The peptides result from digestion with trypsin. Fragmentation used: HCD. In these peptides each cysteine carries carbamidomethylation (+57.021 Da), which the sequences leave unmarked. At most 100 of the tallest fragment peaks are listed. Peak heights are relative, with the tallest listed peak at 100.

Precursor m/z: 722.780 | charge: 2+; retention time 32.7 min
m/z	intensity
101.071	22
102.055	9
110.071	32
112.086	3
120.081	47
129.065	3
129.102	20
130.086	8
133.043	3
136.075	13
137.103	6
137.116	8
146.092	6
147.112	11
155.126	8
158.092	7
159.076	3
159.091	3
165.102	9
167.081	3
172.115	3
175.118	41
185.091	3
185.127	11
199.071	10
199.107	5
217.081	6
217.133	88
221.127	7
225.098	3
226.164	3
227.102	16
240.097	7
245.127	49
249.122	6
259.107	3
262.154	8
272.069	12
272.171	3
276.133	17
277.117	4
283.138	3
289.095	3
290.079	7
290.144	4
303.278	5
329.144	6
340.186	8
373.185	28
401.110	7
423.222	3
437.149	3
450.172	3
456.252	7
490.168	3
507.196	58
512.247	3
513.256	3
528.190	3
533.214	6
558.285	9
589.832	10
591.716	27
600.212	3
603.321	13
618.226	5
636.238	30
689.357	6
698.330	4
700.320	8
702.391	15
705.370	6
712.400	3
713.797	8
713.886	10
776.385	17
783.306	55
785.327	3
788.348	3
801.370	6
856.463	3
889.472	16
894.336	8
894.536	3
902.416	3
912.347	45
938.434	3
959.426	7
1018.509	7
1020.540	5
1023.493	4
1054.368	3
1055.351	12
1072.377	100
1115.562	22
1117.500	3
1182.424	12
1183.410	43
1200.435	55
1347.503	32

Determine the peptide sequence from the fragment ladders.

The 2+ precursor ion, m/z 722.780, has neutral mass 1443.545 Da.

Here is the y series, read from the C-terminus and starting from water plus a proton (19.018):
y1 175.118: +156.100 = R
y2 290.144: +115.026 = D
y3 450.172: +160.028 = C(+57.02)
y4 507.196: +57.024 = G
y5 636.238: +129.042 = E
y6 783.306: +147.068 = F
y7 912.347: +129.041 = E
y8 1072.377: +160.030 = C(+57.02)
y9 1200.435: +128.058 = Q
y10 1347.503: +147.068 = F
Whole peptide (MH+) minus the last y ion: 97.05 = P

The b series goes from the N-terminus, and its starting value is a proton (1.007):
b2 245.127: +244.120 = maybe F + P, or L/I + M; order not shown
b3 373.185: +128.058 = Q
b4 533.214: +160.029 = C(+57.02)

Calculated mass 1443.555 Da; matched peptide PFQCEFEGCDR.

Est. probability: 99%
Fragment annotation: 101.071: immonium Q; 102.055: immonium E; 112.086: immonium R-NH3; 120.081: immonium F; 133.043: immonium C(cam); 158.092: y1-NH3; 175.118: y1; 217.133: a2; 245.127: b2; 249.122: internal EF-CO; 259.107: internal EF-H2O; 272.069: internal CE-H2O; 276.133: internal FQ; 277.117: internal EF; 289.095: internal QC; 290.079: internal CE; 290.144: y2; 373.185: b3; 437.149: internal CEF; 450.172: y3; 490.168: y4-NH3; 507.196: y4; 533.214: b4; 591.716: y9-H2O(2+); 618.226: y5-H2O; 636.238: y5; 783.306: y6; 894.336: y7-H2O; 912.347: y7; 1054.368: y8-H2O; 1055.351: y8-NH3; 1072.377: y8; 1182.424: y9-H2O; 1183.410: y9-NH3; 1200.435: y9; 1347.503: y10